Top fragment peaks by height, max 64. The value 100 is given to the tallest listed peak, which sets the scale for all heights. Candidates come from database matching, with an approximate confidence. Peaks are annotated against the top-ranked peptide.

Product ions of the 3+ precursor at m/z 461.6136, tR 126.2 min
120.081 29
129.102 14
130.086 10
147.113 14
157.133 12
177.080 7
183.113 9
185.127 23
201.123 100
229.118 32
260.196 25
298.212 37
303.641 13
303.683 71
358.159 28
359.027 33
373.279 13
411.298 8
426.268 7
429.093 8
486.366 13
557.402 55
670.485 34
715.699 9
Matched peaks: 147.11 is y1 +K | 260.20 is y2 +L | 373.28 is y3 +I | 486.37 is y4 +L | 557.40 is y5 +A | 670.49 is y6 +L | 229.12 is b2 +DL | 358.16 is b3 +E | 129.10 is y1-H2O | 130.09 is y1-NH3 | 201.12 is a2 | 157.13 is int(AL-CO) | 185.13 is int(AL) | 298.21 is int(LAL) | 411.30 is int(LALI)
Putative IDs:
1) DLEVQGALALILK, probability 0.99
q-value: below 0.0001 | Taxon: Streptococcus mutans | Measured neutral mass: 1381.819 Da

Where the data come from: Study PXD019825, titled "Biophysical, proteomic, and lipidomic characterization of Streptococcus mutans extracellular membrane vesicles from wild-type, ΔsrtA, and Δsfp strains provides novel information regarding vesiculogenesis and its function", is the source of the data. Sample from Streptococcus mutans serotype C. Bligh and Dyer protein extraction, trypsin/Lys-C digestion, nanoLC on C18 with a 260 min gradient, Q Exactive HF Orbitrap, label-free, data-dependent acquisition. Sample details: material: cytoplasmic membrane; medium: Terleckyj defined medium; genotype: wild type. enzyme=trypsin. Instrument for these spectra: Q Exactive HF.